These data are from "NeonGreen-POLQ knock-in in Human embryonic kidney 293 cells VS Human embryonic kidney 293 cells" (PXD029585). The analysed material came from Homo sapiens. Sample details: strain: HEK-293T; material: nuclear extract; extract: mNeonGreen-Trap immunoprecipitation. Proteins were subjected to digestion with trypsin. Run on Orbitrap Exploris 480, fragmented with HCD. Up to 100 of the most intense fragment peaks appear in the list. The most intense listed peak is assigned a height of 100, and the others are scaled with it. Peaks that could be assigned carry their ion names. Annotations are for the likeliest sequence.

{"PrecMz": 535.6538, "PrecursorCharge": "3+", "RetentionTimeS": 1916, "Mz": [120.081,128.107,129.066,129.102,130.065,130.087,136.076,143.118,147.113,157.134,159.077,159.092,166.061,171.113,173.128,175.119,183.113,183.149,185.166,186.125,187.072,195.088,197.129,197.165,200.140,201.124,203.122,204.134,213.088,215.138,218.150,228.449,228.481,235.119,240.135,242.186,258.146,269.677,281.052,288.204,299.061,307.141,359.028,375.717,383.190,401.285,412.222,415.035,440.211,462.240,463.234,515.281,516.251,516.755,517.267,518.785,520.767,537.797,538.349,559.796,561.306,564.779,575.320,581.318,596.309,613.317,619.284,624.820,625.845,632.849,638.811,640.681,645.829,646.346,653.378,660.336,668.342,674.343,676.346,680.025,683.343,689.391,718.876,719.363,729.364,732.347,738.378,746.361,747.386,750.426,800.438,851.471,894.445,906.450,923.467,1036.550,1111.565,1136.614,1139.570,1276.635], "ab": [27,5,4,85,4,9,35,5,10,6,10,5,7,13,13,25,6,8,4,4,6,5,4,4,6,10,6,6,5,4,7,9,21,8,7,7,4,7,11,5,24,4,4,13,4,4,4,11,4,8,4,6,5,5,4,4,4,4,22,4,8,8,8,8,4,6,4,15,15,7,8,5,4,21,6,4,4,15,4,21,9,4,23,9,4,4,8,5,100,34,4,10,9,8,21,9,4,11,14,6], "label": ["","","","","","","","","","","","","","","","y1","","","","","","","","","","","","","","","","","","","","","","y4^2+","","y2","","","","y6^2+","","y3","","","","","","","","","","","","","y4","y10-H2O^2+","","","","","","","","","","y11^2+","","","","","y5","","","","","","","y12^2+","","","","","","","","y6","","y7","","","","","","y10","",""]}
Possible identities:
1. KVLKGEVTPDHLIR (90%)
Monoisotopic mass: 1603.9410 Da
Matched intensity: 15%
Bonds covered: 10 of 13
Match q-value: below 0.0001
From protein: PHD finger protein 3 (PHF3, Q92576)
Location: 999-1012
Observed mass: 1603.940 Da
Order not shown by the fragments: K1-V2, G5-V7